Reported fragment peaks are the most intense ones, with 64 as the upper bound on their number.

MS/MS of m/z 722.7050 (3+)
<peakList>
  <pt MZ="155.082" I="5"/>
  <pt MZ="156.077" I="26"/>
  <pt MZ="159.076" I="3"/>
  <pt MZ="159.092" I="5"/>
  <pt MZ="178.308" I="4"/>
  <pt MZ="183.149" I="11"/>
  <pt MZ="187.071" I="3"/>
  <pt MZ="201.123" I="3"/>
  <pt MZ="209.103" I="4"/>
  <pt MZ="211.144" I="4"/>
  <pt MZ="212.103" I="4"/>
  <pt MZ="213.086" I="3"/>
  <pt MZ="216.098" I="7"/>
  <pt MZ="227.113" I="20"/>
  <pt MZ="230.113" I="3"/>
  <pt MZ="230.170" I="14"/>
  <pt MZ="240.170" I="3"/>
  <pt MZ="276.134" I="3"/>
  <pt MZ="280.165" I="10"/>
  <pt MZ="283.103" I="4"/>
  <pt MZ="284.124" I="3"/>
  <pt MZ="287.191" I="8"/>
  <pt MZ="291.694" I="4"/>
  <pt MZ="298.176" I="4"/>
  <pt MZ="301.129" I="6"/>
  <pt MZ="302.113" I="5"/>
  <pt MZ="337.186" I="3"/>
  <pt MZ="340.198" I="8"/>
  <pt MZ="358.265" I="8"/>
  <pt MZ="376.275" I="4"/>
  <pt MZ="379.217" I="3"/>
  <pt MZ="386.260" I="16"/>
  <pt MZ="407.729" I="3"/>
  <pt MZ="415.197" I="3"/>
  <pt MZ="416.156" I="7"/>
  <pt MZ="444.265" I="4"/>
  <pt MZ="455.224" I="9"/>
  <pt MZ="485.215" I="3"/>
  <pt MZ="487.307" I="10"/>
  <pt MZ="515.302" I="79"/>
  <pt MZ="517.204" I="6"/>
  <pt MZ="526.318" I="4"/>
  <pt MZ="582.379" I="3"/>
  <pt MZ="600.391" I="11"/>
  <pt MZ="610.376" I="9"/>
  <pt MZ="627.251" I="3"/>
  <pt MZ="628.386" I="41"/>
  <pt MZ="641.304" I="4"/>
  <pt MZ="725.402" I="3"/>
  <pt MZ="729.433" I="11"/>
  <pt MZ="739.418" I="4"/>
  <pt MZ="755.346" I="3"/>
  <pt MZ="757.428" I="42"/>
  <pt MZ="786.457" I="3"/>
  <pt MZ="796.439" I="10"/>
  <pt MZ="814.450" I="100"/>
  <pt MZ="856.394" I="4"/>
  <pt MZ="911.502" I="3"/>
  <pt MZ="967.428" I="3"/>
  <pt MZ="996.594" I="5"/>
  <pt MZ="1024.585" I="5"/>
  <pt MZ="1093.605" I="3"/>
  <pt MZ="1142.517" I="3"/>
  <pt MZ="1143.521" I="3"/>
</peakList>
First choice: (+229.16)-GVEIEGPLSAQTNWDIAH (prob. 0.99)
Mods: a TMT 6/10/11-plex tag on the N-terminus; Formula: C93[13C]4H149N24[15N]O31; Calculated monoisotopic mass: 2165.0956 Da; Precursor error: -1.1 ppm; Share of listed intensity explained: 92%; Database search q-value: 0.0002; Protein: Proteasome subunit beta type-4 (Psmb4, P99026); Peptide ends: one end was not made by the enzyme; Residues the ladder does not order: S9-Q11
Marked peaks:
814.450: b6
515.302: b3
757.428: b5
628.386: b4
156.077: y1
227.113: y2
386.260: b2
230.170: whole tag
183.149: int. PL-CO
729.433: a5
600.391: a4
280.165: int. PLS-H2O
796.439: b6-H2O
487.307: a3
610.376: b4-H2O
455.224: y4
358.265: a2
340.198: y3
287.191: b1
416.156: int. NWD
216.098: int. TN
301.129: int. NW
517.204: int. TNWD
159.092: immonium W
1024.585: b8
155.082: int. GP
996.594: a8
302.113: int. WD
298.176: int. PLS
211.144: int. PL
641.304: y5
739.418: b5-H2O
856.394: y7
212.103: int. QT-H2O
209.103: y2-H2O
967.428: y8-NH3
1093.605: b9-H2O
230.113: int. QT
201.123: int. LS
187.071: int. EG
284.124: int. EGP
159.076: int. SA
786.457: a6
911.502: b7
755.346: y6
415.197: int. WDI
1143.521: y10 isotope
1142.517: y10

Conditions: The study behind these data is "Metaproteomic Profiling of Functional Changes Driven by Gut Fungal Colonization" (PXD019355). Sample source (organism): Mus musculus. Sample conditions: material: jejunal tissue. Digestion was done with trypsin. Precursors were fragmented using HCD; instrument: Orbitrap Fusion Lumos.